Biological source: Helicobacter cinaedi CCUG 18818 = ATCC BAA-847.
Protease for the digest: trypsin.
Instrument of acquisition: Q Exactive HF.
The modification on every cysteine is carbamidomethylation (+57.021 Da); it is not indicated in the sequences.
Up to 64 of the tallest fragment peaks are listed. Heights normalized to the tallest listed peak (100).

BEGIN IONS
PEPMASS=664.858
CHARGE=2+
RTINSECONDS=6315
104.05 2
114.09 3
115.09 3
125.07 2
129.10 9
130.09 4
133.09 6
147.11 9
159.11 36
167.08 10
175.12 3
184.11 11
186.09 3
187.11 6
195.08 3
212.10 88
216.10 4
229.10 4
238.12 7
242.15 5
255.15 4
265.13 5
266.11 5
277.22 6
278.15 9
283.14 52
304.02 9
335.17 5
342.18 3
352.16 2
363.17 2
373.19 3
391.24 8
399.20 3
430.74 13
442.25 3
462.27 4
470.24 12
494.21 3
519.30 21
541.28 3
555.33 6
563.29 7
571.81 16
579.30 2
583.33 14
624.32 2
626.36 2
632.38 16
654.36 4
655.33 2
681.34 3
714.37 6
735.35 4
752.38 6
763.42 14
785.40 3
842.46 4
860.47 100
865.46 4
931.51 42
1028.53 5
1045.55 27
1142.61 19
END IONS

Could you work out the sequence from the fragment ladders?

The precursor m/z of 664.858 at charge 2+ translates to a neutral mass of 1327.701 Da.

Reading the y ions from the C-terminus, with water plus a proton (19.018) as the start:
y1 147.11: +128.09 = K
y2 278.15: +131.04 = M
y3 391.24: +113.09 = L/I
y4 462.27: +71.03 = A
y5 519.30: +57.03 = G
y6 632.38: +113.08 = L/I
y7 763.42: +131.04 = M
y8 860.47: +97.05 = P
y9 931.51: +71.04 = A
y10 1045.55: +114.04 = N
y11 1142.61: +97.06 = P
What is left from the last y ion to MH+: 186.10 = tentatively W, or S + V, order unknown

Sequence with mass gaps: [gap 186.10]PNAPMLGALMK. L is written for L/I.

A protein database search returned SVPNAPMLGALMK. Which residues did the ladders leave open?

186.10 Da is SV, whose residues add up to 186.100.
Total: 1327.699 Da calculated, 1327.701 Da from the precursor.

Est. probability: 99%
Interpreted peaks: 147.11 -> y1 | 278.15 -> y2 | 391.24 -> y3 | 462.27 -> y4 | 519.30 -> y5 | 632.38 -> y6 | 763.42 -> y7 | 860.47 -> y8 | 430.74 -> y8++ | 931.51 -> y9 | 1045.55 -> y10 | 1142.61 -> y11 | 571.81 -> y11++ | 187.11 -> b2 | 129.10 -> y1-H2O | 130.09 -> y1-NH3 | 1028.53 -> y10-NH3 | 563.29 -> y11-NH3++ | 159.11 -> a2 | 184.11 -> internal PN-CO | 186.09 -> internal NA | 212.10 -> internal PN | 229.10 -> internal PM | 242.15 -> internal LGA | 283.14 -> internal PNA | 342.18 -> internal PML | 373.19 -> internal MLGA | 399.20 -> internal PMLG | 470.24 -> internal PMLGA | 583.33 -> internal PMLGAL | 624.32 -> internal PNAPML | 104.05 -> imm M